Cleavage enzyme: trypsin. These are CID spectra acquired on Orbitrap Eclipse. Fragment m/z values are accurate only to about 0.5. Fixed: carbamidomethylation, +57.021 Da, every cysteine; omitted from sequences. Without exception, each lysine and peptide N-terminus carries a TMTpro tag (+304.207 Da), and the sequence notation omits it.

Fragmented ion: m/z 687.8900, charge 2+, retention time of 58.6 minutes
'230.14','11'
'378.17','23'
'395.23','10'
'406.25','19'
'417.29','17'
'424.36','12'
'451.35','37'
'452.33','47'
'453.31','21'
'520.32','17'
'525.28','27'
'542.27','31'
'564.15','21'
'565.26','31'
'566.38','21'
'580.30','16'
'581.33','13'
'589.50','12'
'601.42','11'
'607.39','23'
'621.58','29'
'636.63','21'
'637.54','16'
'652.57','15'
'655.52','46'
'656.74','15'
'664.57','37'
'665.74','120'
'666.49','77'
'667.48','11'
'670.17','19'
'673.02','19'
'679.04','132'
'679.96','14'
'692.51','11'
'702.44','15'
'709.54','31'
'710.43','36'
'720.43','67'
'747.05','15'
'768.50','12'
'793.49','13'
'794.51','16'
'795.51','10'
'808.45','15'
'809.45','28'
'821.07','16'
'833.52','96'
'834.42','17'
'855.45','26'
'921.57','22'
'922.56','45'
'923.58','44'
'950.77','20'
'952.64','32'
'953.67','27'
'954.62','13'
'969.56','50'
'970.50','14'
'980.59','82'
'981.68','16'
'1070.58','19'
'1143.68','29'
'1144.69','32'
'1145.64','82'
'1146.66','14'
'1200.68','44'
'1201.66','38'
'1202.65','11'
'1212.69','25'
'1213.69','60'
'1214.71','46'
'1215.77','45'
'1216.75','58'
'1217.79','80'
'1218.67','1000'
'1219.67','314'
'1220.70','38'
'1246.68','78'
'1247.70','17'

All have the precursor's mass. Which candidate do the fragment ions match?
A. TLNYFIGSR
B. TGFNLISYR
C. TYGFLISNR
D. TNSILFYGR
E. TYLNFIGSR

Answer: D, TNSILFYGR. Matched fragment ions of the b and y series: 3 for A, 4 for B, 3 for C, 14 for D and 3 for E.

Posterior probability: 99%
Annotation:
| m/z | ion |
|---|---|
| 542.27 | y4 |
| 655.52 | y5 |
| 855.45 | y7 |
| 969.56 | y8 |
| 607.39 | b3 |
| 720.43 | b4 |
| 833.52 | b5 |
| 980.59 | b6 |
| 1143.68 | b7 |
| 1200.68 | b8 |
| 525.28 | y4-NH3 |
| 679.04 | precursor-H2O²⁺ |
| 834.42 | b5 M+1 |
| 970.50 | y8 M+1 |
| 981.68 | b6 M+1 |
| 1201.66 | b8 M+1 |